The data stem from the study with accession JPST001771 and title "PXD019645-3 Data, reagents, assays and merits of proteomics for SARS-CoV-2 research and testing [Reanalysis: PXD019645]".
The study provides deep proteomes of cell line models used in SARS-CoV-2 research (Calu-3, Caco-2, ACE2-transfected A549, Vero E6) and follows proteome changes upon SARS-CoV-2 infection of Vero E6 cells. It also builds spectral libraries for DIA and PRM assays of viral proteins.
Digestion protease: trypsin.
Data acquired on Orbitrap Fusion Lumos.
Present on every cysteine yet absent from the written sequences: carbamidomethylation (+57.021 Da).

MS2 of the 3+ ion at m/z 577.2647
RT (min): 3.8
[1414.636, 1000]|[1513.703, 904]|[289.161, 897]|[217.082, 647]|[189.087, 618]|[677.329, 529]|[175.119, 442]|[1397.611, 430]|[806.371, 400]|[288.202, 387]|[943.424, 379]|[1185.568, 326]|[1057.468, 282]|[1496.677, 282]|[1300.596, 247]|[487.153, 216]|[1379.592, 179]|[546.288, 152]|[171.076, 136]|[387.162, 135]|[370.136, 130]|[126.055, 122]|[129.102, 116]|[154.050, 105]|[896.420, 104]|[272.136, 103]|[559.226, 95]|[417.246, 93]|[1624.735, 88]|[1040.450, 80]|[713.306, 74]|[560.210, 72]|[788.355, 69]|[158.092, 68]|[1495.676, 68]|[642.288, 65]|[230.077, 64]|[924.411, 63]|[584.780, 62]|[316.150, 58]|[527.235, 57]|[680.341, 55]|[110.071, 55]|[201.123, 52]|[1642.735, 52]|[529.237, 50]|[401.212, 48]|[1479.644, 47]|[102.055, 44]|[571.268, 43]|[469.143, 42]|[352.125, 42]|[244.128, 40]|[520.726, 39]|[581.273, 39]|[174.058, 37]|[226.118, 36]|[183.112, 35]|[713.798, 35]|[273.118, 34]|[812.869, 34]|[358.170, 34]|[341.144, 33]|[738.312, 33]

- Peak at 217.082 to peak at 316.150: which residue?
  Gap: 99.068 | Match: valine (V) | Residue mass: 99.068

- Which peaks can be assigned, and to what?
  y1 175.119; y2 288.202; y3 417.246; y4 546.288; y5 677.329; y6 806.371; y7 943.424; y8 1057.468; y8++ 529.237; y9 1185.568; y10 1300.596; y11 1414.636; y12 1513.703; y13 1642.735; b2 217.082; b3 316.150; b8 924.411; b9++ 527.235; y1-NH3 158.092; y6-H2O 788.355; y8-NH3 1040.450; y8-NH3++ 520.726; y10-NH3++ 642.288; y11-NH3 1397.611; y12-NH3 1496.677; y13-H2O 1624.735; y13-H2O++ 812.869; a2 189.087; a8 896.420; ND internal 230.077; DK internal 244.128; NDK internal 358.170; E immonium 102.055; H immonium 110.071

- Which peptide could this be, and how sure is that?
  SEVNDKNHEMEEIR [0.99]

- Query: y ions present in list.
  y1, y2, y3, y4, y5, y6, y7, y8, y9, y10, y11, y12 and y13.